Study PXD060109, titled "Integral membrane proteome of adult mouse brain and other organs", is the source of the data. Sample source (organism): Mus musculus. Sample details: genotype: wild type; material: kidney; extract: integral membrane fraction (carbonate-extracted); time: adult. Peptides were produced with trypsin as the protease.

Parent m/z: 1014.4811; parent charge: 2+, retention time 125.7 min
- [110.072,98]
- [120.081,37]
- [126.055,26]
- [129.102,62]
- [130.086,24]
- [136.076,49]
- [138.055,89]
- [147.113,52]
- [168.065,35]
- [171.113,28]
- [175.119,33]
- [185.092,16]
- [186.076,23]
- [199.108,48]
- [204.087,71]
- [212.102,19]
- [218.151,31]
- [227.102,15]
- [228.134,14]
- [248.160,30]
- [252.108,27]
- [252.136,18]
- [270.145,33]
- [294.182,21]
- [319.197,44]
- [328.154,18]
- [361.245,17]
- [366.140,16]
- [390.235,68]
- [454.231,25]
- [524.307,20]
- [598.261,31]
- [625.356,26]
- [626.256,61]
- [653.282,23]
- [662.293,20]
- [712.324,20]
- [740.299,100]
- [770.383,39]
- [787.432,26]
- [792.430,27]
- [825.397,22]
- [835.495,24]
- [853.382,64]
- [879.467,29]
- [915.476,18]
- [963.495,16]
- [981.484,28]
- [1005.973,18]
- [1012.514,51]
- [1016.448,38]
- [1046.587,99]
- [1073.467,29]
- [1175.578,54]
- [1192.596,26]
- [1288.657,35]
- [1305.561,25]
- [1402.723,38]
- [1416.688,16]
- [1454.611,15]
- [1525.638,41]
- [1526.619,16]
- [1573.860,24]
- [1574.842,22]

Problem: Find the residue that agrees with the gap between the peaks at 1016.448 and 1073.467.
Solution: A gap of 57.019 fits glycine (G), residue mass 57.021.

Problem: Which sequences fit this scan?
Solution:
- [Gln->pyro-Glu]-QYDVHNLYGYSMAIATAK	99%

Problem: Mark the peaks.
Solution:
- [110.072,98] H immonium
- [120.081,37] ?
- [126.055,26] ?
- [129.102,62] y(1)-H2O
- [130.086,24] y(1)-NH3
- [136.076,49] Y immonium
- [138.055,89] ?
- [147.113,52] y(1)
- [168.065,35] ?
- [171.113,28] ?
- [175.119,33] ?
- [185.092,16] ?
- [186.076,23] ?
- [199.108,48] ?
- [204.087,71] ?
- [212.102,19] ?
- [218.151,31] y(2)
- [227.102,15] ?
- [228.134,14] int. NL
- [248.160,30] ?
- [252.108,27] int. HN
- [252.136,18] ?
- [270.145,33] ?
- [294.182,21] ?
- [319.197,44] y(3)
- [328.154,18] ?
- [361.245,17] ?
- [366.140,16] ?
- [390.235,68] y(4)
- [454.231,25] ?
- [524.307,20] ?
- [598.261,31] a(5)
- [625.356,26] ?
- [626.256,61] b(5)
- [653.282,23] b(11)-H2O^2+
- [662.293,20] b(11)^2+
- [712.324,20] ?
- [740.299,100] b(6)
- [770.383,39] y(14)^2+
- [787.432,26] ?
- [792.430,27] y(8)
- [825.397,22] ?
- [835.495,24] ?
- [853.382,64] b(7)
- [879.467,29] ?
- [915.476,18] ?
- [963.495,16] ?
- [981.484,28] ?
- [1005.973,18] precursor-NH3^2+
- [1012.514,51] y(10)
- [1016.448,38] b(8)
- [1046.587,99] ?
- [1073.467,29] b(9)
- [1175.578,54] y(11)
- [1192.596,26] ?
- [1288.657,35] y(12)
- [1305.561,25] b(11)-H2O
- [1402.723,38] ?
- [1416.688,16] ?
- [1454.611,15] b(12)
- [1525.638,41] b(13)
- [1526.619,16] ?
- [1573.860,24] ?
- [1574.842,22] ?

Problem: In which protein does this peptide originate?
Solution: Sucrase-isomaltase, intestinal (Mgam, A0A571BF69), residues 553 to 570.

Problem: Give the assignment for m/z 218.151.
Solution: The signal at m/z 218.151 corresponds to y(2), namely the last 2 residues (AK), charge 1+.

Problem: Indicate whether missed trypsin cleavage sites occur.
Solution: No, none.

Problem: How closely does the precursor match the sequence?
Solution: That is an error of +0.9 ppm, since the calculated m/z is 1014.4802.